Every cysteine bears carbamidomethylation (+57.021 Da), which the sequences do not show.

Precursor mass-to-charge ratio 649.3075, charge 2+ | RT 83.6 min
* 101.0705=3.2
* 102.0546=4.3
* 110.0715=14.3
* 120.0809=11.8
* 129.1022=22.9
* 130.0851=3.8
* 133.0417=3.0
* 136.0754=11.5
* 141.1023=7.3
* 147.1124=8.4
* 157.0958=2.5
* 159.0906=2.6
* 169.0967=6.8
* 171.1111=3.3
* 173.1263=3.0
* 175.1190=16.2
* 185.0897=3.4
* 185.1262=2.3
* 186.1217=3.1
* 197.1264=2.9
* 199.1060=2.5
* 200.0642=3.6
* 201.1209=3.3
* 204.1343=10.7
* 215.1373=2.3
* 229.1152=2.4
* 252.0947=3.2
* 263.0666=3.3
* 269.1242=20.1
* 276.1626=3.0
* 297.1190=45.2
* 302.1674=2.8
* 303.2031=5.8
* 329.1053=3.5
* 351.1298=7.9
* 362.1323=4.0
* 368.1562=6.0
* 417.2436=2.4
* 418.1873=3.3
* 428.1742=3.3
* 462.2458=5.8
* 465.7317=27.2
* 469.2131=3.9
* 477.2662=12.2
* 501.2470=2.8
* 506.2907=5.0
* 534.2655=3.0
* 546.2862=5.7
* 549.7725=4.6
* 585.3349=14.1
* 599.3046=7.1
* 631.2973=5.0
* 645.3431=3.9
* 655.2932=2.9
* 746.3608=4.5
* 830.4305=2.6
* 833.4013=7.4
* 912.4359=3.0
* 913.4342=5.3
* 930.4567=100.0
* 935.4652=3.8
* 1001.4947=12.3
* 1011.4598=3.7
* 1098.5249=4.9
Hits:
1. [Formyl]-GNPAPSFHWTR (probable, 85%)
Modifications: formylation on the N-terminus
Chemical formula: C59H80N18O16
Bond coverage: 8 of 10
Protein match: Neurofascin (Nfasc, Q810U3)
Location: 67-77
Species: Mus musculus
Residues whose order the peaks leave open: G1-N2, S6-F7
Fragment matches: 175.1190 -> y(1) +R | 276.1626 -> y(2) +T | 462.2458 -> y(3) +W | 599.3046 -> y(4) +H | 833.4013 -> y(6) +SF | 930.4567 -> y(7) +P | 465.7317 -> y(7)^2 | 1001.4947 -> y(8) +A | 501.2470 -> y(8)^2 | 549.7725 -> y(9)^2 +P | 200.0642 -> b(2) +[Formyl]-GN | 297.1190 -> b(3) +P | 368.1562 -> b(4) +A | 912.4359 -> y(7)-18 | 913.4342 -> y(7)-17 | 351.1298 -> b(4)-17 | 269.1242 -> a(3) | 141.1023 -> internal PA-28 | 157.0958 -> internal PS-28 | 169.0967 -> internal PA | 185.0897 -> internal PS | 655.2932 -> internal PSFHW | 110.0715 -> immonium H | 120.0809 -> immonium F | 159.0906 -> immonium W

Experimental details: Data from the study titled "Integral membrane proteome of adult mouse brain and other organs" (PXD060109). The sample is from Mus musculus. Sample conditions: genotype: wild type; material: forebrain; extract: integral membrane fraction (carbonate-extracted); time: adult. Enzymatic digestion was performed using trypsin.